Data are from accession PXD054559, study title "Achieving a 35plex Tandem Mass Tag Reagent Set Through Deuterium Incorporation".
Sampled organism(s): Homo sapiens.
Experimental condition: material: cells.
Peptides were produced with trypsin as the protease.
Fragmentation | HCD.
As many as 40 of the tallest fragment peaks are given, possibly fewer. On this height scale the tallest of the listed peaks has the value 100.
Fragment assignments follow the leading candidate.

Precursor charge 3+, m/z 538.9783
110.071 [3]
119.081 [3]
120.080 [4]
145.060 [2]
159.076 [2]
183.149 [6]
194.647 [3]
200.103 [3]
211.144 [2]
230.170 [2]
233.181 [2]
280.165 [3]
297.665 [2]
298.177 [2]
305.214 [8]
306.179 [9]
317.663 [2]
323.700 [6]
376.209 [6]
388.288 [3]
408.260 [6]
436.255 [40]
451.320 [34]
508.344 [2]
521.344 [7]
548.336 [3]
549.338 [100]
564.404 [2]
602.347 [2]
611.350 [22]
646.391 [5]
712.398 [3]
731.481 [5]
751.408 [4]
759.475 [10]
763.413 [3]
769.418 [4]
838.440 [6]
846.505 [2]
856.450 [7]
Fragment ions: 549.338 = b2; 436.255 = b1; 451.320 = y1; 611.350 = y2; 759.475 = b4; 306.179 = y2++; 305.214 = intact tag; 521.344 = a2; 856.450 = y5; 183.149 = internal LP-CO; 838.440 = y5-H2O; 408.260 = a1; 376.209 = y4-H2O++; 731.481 = a4; 646.391 = b3; 769.418 = y4; 751.408 = y4-H2O; 712.398 = y3; 280.165 = internal PIS-H2O; 297.665 = y2-NH3++; 211.144 = internal LP; 298.177 = internal PIS; 145.060 = internal SG; 846.505 = b5; 159.076 = internal GT
Matches:
* [+304.2071]-MLPISGTC[+57.0215]K[+304.2071] - almost certain, 99%
Modifications: a TMTpro tag on the N-terminus, carbamidomethylation on C8 and a TMTpro tag on K9 | Chemical formula: C58[13C]14H125N13[15N]4O19S2 | Theoretical neutral mass: 1613.9130 Da | Error: +0.0 ppm | Share of listed intensity explained: 87% | Backbone bonds with an ion: 8 of 8 | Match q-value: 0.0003 | Taxon: Homo sapiens | Observed mass: 1613.913 Da | Stretches of unproven order: none